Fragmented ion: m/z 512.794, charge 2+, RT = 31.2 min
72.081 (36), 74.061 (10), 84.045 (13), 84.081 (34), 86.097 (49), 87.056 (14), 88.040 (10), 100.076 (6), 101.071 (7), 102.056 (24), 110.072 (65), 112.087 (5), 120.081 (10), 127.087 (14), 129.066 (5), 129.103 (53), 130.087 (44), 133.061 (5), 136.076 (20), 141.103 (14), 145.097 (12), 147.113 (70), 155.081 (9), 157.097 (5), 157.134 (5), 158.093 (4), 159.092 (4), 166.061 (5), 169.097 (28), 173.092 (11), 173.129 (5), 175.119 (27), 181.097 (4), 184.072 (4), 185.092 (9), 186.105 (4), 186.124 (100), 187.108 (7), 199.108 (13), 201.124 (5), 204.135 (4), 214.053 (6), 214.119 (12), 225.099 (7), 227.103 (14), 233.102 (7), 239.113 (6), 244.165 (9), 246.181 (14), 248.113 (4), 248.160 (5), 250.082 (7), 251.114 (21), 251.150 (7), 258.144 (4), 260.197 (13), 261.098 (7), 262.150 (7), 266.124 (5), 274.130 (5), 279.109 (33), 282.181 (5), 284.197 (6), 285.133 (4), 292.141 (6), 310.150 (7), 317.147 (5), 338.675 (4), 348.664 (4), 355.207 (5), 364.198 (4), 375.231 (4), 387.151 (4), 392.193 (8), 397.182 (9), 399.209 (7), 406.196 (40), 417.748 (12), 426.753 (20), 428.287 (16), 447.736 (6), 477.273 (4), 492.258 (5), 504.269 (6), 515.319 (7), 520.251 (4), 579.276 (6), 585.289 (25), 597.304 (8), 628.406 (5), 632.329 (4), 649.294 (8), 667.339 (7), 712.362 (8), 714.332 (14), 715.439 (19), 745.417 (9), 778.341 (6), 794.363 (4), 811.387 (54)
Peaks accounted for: y(1) +K at 147.113 | y(2) +L at 260.197 | y(4) +PA at 428.287 | y(5) +S at 515.319 | y(6) +L at 628.406 | y(7) +S at 715.439 | y(8)++ +H at 426.753 | y(9)++ +T at 477.273 | b(2) +AT at 173.092 | b(3) +H at 310.150 | b(4) +S at 397.182 | b(6) +LS at 597.304 | y(1)-H2O at 129.103 | y(1)-NH3 at 130.087 | y(8)-H2O++ at 417.748 | b(2)-H2O at 155.081 | b(3)-H2O at 292.141 | b(5)-H2O at 492.258 | b(7)-H2O++ at 338.675 | a(2) at 145.097 | PAL internal at 282.181 | T immonium at 74.061 | K-NH3 immonium at 84.081 | L/I immonium at 86.097 | H immonium at 110.072
Likeliest peptide: ATHSLSPALK
Estimated probability: 0.99
Intensity explained: 37%
Organism: Caenorhabditis elegans
Observed mass: 1023.573 Da
Specificity: one end was not made by the enzyme
Residues the ladder does not order: P7-A8

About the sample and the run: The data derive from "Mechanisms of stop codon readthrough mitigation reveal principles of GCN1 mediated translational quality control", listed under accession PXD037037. The study's record names Caenorhabditis elegans and Homo sapiens. The protease here was trypsin. Spectra from Q Exactive HF, fragmentation method HCD.